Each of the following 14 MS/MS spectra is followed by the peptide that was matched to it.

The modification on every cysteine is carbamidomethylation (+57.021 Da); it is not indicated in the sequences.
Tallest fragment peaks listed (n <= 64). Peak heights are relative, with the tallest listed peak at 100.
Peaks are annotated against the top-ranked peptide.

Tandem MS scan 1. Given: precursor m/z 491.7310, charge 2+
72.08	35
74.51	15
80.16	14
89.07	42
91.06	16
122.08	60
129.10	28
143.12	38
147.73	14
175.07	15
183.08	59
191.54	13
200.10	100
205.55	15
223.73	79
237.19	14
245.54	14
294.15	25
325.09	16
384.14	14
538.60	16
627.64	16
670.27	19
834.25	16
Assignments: 294.15: y_2 +M(+15.99)K, 670.27: y_6, 200.10: b_2 +AQ, 129.10: y_1-H2O, 183.08: b_2-NH3
Candidates, best first: {"AQLSSSDM(+15.99)K": "probable"}
Residues whose order the peaks leave open: A1-Q2, S4-D7, M8-K9

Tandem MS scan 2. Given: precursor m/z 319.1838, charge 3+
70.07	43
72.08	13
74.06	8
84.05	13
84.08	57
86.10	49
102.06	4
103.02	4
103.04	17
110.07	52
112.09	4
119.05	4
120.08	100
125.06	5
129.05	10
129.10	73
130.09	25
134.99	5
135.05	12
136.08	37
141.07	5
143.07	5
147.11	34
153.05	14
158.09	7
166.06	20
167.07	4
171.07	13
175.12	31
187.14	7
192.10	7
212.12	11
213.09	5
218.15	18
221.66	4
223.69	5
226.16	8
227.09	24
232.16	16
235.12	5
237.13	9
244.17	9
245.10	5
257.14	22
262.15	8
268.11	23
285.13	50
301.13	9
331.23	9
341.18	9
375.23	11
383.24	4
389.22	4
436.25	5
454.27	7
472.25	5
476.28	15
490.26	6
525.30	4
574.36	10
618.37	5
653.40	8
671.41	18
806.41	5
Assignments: 147.11: y_1 +K, 74.06: y_1²⁺, 218.15: y_2 +A, 331.23: y_3 +L, 574.36: y_5 +DK, 671.41: y_6 +P, 285.13: b_2 +FH, 143.07: b_2²⁺, 129.10: y_1-H2O, 130.09: y_1-NH3, 221.66: y_4-NH3²⁺, 653.40: y_6-H2O, 257.14: a_2, 213.09: int. PD, 235.12: int. HP, 341.18: int. PDK, 454.27: int. PDKL, 525.30: int. PDKLA, 70.07: P immonium, 84.08: K-NH3 immonium, 86.10: L/I immonium, 110.07: H immonium, 120.08: F immonium
Candidates, best first: {"FHPDKLAK": "confident"}
Residues whose order the peaks leave open: F1-H2, D4-K5

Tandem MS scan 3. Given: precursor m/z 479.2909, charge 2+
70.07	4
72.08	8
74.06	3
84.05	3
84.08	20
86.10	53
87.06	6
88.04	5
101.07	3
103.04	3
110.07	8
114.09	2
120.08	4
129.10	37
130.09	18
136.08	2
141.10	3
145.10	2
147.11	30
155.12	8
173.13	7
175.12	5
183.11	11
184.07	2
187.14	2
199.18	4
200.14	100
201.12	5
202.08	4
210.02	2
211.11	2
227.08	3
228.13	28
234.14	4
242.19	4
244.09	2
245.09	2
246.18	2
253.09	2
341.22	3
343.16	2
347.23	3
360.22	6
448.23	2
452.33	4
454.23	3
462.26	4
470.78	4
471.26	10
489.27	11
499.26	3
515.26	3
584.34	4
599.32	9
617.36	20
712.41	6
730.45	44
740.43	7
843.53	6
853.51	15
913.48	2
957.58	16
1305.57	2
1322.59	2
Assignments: 147.11: y_1 +K, 246.18: y_2 +V, 360.22: y_3 +N, 489.27: y_4 +E, 617.36: y_5 +K, 730.45: y_6 +I, 843.53: y_7 +I, 228.13: b_2 +NI, 341.22: b_3 +I, 129.10: y_1-H2O, 130.09: y_1-NH3, 471.26: y_4-H2O, 211.11: b_2-NH3, 87.06: a_1, 200.14: a_2, 470.78: precursor-NH3²⁺, 957.58: precursor, 242.19: int. IK, 244.09: int. EN, 343.16: int. ENV, 72.08: V immonium, 84.05: E-H2O immonium, 84.08: K-NH3 immonium, 86.10: L/I immonium
Candidates, best first: {"NIIKENVK": "confident"}
Residues whose order the peaks leave open: none

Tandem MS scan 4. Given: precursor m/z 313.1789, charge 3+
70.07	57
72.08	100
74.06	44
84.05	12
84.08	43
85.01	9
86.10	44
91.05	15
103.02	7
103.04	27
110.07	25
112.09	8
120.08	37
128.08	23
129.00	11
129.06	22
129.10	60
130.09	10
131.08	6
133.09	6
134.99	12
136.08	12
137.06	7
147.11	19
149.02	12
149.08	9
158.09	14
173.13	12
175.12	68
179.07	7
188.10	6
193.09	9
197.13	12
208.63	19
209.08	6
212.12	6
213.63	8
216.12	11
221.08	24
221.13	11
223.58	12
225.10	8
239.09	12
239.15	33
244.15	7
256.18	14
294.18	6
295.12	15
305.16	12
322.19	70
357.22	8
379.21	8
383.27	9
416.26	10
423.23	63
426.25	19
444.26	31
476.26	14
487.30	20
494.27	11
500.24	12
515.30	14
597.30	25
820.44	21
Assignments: 175.12: y_1 +R, 322.19: y_2 +F, 423.23: y_3 +T, 212.12: y_3²⁺, 494.27: y_4 +A, 256.18: b_2 +VR, 357.22: b_3 +T, 444.26: b_4 +S, 515.30: b_5 +A, 158.09: y_1-NH3, 305.16: y_2-NH3, 476.26: y_4-H2O, 820.44: y_7-H2O, 239.15: b_2-NH3, 120.08: b_2-NH3²⁺, 426.25: b_4-H2O, 213.63: b_4-H2O²⁺, 416.26: a_4, 487.30: a_5, 72.08: V immonium, 74.06: T immonium, 112.09: R-NH3 immonium
Candidates, best first: {"VRTSATFR": "confident"}
Residues whose order the peaks leave open: V1-R2

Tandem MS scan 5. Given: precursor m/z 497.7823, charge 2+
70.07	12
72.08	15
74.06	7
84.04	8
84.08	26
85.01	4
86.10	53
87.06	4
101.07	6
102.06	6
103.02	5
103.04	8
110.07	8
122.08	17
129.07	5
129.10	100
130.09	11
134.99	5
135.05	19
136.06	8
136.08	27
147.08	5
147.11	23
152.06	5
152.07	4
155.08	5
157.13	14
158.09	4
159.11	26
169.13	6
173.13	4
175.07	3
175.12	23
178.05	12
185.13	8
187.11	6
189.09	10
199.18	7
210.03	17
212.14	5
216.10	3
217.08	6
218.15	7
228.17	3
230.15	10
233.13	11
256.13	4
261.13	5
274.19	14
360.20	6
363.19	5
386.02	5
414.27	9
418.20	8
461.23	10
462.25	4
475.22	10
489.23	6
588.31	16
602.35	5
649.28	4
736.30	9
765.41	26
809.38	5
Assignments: 147.11: y_1 +K, 218.15: y_2 +A, 414.27: y_4 +PV, 602.35: y_6 +TS, 765.41: y_7 +Y, 230.15: b_2 +TK, 129.10: y_1-H2O, 130.09: y_1-NH3, 212.14: b_2-H2O, 74.06: a_1, 70.07: P immonium, 72.08: V immonium, 84.08: K-NH3 immonium, 136.08: Y immonium
Candidates, best first: {"TKYTSPVAK": "confident"}
Residues whose order the peaks leave open: T1-K2, T4-S5, P6-V7

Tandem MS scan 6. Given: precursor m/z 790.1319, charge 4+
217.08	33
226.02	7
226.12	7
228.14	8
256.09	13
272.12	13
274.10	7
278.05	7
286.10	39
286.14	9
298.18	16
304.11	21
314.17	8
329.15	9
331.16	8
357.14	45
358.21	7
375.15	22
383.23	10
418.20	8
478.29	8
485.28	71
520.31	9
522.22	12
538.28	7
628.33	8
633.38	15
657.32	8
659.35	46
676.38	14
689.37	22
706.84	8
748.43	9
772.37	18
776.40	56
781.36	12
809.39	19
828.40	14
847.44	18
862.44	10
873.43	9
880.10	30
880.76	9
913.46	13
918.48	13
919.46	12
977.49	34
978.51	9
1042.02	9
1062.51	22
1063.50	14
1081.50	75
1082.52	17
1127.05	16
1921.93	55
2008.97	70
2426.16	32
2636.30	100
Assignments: 478.29: y_3 +RFR, 706.84: y_12²⁺, 1921.93: y_17, 2008.97: y_18 +S, 1062.51: y_19²⁺ +D, 2426.16: y_22 +SSK, 2636.30: y_24 +PL, 217.08: b_2 +TD, 304.11: b_3 +S, 375.15: b_4 +A, 522.22: b_5 +F, 809.39: b_16²⁺, 873.43: b_17²⁺ +Q, 286.10: b_3-H2O, 357.14: b_4-H2O, 228.14: int. IN, 256.09: int. DSA-H2O, 274.10: int. DSA, 298.18: int. PLS, 331.16: int. SKD, 358.21: int. FPL, 418.20: int. SSKD, 628.33: int. PLSSKD
Candidates, best first: {"TDSAFPLSSKDSPGINQTTNDITSSDRFR": "probable"}
Residues whose order the peaks leave open: T1-D2, P6-L7, S8-K10, P13-N16, T18-D26, R27-R29

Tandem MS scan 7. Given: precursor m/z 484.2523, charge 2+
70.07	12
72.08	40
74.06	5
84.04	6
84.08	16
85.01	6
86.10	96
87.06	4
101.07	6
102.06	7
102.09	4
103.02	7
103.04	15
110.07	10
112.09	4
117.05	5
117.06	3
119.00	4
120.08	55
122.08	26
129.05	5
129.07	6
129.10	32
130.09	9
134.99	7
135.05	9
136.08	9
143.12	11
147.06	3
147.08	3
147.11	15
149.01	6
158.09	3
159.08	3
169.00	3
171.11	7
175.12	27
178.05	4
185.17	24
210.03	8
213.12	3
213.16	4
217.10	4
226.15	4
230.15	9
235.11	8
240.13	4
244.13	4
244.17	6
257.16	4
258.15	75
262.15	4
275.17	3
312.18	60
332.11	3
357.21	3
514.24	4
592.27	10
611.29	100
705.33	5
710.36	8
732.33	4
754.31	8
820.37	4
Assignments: 175.12: y_1 +R, 312.18: y_2 +H, 514.24: y_4 +SD, 611.29: y_5 +P, 710.36: y_6 +V, 258.15: b_3 +SGI, 357.21: b_4 +V, 158.09: y_1-NH3, 240.13: b_3-H2O, 117.06: a_2, 230.15: a_3, 143.12: int. GI-CO, 171.11: int. GI, 185.17: int. IV-CO, 213.16: int. IV, 70.07: P immonium, 72.08: V immonium, 86.10: L/I immonium, 110.07: H immonium, 112.09: R-NH3 immonium
Candidates, best first: {"SGIVPSDHR": "confident"}
Residues whose order the peaks leave open: S1-I3, S6-D7

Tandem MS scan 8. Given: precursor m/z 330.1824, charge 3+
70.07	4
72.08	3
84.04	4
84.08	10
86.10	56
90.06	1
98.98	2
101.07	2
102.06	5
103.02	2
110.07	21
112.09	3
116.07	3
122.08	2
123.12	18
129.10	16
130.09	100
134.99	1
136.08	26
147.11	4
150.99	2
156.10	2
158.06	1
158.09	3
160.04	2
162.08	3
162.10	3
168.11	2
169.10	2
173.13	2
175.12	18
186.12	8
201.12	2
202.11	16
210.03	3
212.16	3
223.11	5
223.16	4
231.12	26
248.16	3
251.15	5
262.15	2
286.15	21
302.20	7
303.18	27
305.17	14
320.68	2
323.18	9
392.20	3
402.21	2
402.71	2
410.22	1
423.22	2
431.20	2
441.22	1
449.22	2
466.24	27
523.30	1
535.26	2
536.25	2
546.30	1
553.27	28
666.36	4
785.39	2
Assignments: 175.12: y_1 +R, 303.18: y_2 +Q, 466.24: y_3 +Y, 553.27: y_4 +S, 666.36: y_5 +L, 402.21: y_6²⁺ +H, 186.12: b_2 +GK, 323.18: b_3 +H, 162.10: b_3²⁺, 523.30: b_5 +LS, 262.15: b_5²⁺, 158.09: y_1-NH3, 286.15: y_2-NH3, 449.22: y_3-NH3, 535.26: y_4-H2O, 536.25: y_4-NH3, 785.39: y_6-H2O, 168.11: b_2-H2O, 169.10: b_2-NH3, 305.17: b_3-H2O, 173.13: int. LS-CO, 201.12: int. LS, 223.16: int. HL-CO, 251.15: int. HL, 84.04: Q-NH3 immonium, 84.08: K-NH3 immonium, 86.10: L/I immonium, 101.07: Q immonium, 110.07: H immonium, 112.09: R-NH3 immonium, 136.08: Y immonium
Candidates, best first: {"GKHLSYQR": "confident"}
Residues whose order the peaks leave open: G1-K2

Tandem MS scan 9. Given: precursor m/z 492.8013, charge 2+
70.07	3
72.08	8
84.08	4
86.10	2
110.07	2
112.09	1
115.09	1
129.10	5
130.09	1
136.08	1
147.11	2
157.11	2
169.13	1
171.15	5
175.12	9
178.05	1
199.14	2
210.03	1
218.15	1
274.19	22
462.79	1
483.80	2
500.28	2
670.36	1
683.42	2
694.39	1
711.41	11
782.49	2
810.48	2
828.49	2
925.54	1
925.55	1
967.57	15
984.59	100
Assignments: 175.12: y_1 +R, 274.19: y_2 +V, 500.28: y_4 +PE, 828.49: y_7 +SLK, 711.41: b_6, 810.48: b_7 +V, 157.11: y_1-H2O, 694.39: b_6-NH3, 683.42: a_6, 782.49: a_7, 483.80: precursor-H2O²⁺, 984.59: precursor, 70.07: P immonium, 72.08: V immonium, 84.08: K-NH3 immonium, 86.10: L/I immonium, 112.09: R-NH3 immonium
Candidates, best first: {"RSLKPEVR": "confident"}
Residues whose order the peaks leave open: S2-K4, P5-E6

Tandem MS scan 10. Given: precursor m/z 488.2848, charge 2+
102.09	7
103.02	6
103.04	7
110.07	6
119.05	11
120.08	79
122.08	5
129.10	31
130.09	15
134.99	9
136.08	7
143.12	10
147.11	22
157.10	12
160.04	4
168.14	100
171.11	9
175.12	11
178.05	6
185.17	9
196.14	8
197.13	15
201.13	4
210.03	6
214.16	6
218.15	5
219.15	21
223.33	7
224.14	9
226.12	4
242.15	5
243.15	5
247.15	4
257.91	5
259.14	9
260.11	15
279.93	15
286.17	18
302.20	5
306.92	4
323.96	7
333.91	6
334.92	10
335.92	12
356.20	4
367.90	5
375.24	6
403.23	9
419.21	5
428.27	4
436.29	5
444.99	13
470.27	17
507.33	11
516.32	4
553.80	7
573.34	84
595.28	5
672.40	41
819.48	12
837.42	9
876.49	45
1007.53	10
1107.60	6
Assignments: 147.11: y_1 +K, 218.15: y_2 +A, 516.32: y_5 +LNA, 672.40: y_7 +VG, 819.48: y_8 +F, 876.49: y_9 +G, 157.10: b_2 +VG, 403.23: b_4 +FV, 573.34: b_6 +GL, 130.09: y_1-NH3, 201.13: y_2-NH3, 129.10: a_2, 375.24: a_4, 143.12: int. GL-CO, 171.11: int. GL, 219.15: int. FV-CO, 247.15: int. FV, 356.20: int. GLNA, 120.08: F immonium
Candidates, best first: {"VGFVGLNAAK": "confident"}
Residues whose order the peaks leave open: N7-A8

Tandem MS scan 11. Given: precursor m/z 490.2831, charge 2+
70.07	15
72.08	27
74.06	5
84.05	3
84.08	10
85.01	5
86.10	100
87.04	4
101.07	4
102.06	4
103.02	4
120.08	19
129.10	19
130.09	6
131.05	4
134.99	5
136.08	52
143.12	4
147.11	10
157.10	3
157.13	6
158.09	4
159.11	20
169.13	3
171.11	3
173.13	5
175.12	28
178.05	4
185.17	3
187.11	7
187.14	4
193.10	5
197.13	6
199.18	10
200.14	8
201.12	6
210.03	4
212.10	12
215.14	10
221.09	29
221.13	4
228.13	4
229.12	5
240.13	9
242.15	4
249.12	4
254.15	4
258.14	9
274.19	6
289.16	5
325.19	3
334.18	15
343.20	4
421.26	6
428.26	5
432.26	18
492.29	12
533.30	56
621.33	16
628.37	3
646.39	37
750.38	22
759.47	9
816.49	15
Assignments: 175.12: y_1 +R, 432.26: y_4 +GSL, 533.30: y_5 +T, 646.39: y_6 +L, 759.47: y_7 +L, 816.49: y_8 +G, 221.09: b_2 +YG, 334.18: b_3 +L, 158.09: y_1-NH3, 628.37: y_6-H2O, 193.10: a_2, 143.12: int. GL-CO, 171.11: int. GL, 173.13: int. SL-CO, 187.14: int. LT-CO, 197.13: int. LT-H2O, 201.12: int. SL, 215.14: int. LT, 240.13: int. GSL-H2O, 258.14: int. GSL, 74.06: T immonium, 86.10: L/I immonium, 136.08: Y immonium
Candidates, best first: {"YGLLTGSLR": "confident"}
Residues whose order the peaks leave open: G6-L8

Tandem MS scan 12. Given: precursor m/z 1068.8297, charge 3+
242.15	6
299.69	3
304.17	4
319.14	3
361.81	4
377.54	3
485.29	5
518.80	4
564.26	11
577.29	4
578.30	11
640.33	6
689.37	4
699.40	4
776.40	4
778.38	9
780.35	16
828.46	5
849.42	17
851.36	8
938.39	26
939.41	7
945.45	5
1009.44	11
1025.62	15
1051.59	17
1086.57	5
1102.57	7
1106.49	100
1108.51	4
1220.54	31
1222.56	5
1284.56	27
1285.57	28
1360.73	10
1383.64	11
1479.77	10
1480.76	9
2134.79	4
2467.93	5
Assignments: 564.26: y_5, 780.35: y_7 +TD, 851.36: y_8 +A, 938.39: y_9 +S, 1009.44: y_10 +A, 1106.49: y_11 +P, 1220.54: y_12 +N, 242.15: b_2 +QL, 1102.57: b_9
Candidates, best first: {"QLLDDEKIFSQTTNSTYNPASATDNMSGR": "probable"}
Residues whose order the peaks leave open: Q1-L2, L3-F9, S10-Y17, T23-D24, N25-R29

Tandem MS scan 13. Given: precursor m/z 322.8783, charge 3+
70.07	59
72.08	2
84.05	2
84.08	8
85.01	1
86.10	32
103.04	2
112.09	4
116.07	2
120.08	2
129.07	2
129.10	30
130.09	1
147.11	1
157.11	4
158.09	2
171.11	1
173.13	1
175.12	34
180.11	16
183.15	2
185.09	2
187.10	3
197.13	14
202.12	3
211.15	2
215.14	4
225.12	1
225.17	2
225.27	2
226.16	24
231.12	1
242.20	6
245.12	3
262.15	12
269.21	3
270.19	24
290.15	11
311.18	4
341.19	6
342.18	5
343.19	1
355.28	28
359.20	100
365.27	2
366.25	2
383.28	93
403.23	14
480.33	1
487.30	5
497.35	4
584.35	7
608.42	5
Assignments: 175.12: y_1 +R, 262.15: y_2 +S, 359.20: y_3 +P, 180.11: y_3²⁺, 487.30: y_4 +K, 584.35: y_5 +P, 270.19: b_2 +RI, 383.28: b_3 +L, 480.33: b_4 +P, 608.42: b_5 +K, 157.11: y_1-H2O, 158.09: y_1-NH3, 245.12: y_2-NH3, 341.19: y_3-H2O, 342.18: y_3-NH3, 365.27: b_3-H2O, 366.25: b_3-NH3, 242.20: a_2, 355.28: a_3, 183.15: int. LP-CO, 185.09: int. PS, 211.15: int. LP, 226.16: int. PK, 70.07: P immonium, 84.08: K-NH3 immonium, 86.10: L/I immonium, 112.09: R-NH3 immonium
Candidates, best first: {"RILPKPSR": "confident"}
Residues whose order the peaks leave open: R1-I2

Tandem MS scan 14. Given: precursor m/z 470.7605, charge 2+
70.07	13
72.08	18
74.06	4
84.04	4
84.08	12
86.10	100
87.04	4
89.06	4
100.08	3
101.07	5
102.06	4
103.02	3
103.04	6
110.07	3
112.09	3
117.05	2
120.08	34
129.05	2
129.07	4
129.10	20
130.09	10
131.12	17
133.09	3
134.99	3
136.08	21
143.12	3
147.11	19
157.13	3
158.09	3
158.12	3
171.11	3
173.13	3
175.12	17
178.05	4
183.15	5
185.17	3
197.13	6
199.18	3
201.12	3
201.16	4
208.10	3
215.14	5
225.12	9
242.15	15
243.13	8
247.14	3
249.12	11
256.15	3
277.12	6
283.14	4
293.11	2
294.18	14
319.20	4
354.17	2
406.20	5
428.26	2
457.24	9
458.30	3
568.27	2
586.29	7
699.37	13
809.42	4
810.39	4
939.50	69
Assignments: 147.11: y_1 +K, 294.18: y_2 +F, 457.24: y_3 +Y, 586.29: y_4 +E, 699.37: y_5 +I, 242.15: b_2 +LQ, 129.10: y_1-H2O, 130.09: y_1-NH3, 809.42: y_6-H2O, 810.39: y_6-NH3, 225.12: b_2-NH3, 215.14: int. IE-CO, 243.13: int. IE, 293.11: int. EY, 406.20: int. IEY, 84.04: E-H2O immonium, 84.08: K-NH3 immonium, 86.10: L/I immonium, 101.07: Q immonium, 102.06: E immonium, 120.08: F immonium, 136.08: Y immonium
Candidates, best first: {"LQIEYFK": "confident"}
Residues whose order the peaks leave open: L1-Q2

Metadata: The study covers Chlamydomonas reinhardtii and Saccharomyces cerevisiae. The proteins had been digested by trypsin. Analysis was carried out on Q Exactive HF. Processing: isotope clusters collapsed and converted to charge 1; other peaks left as measured.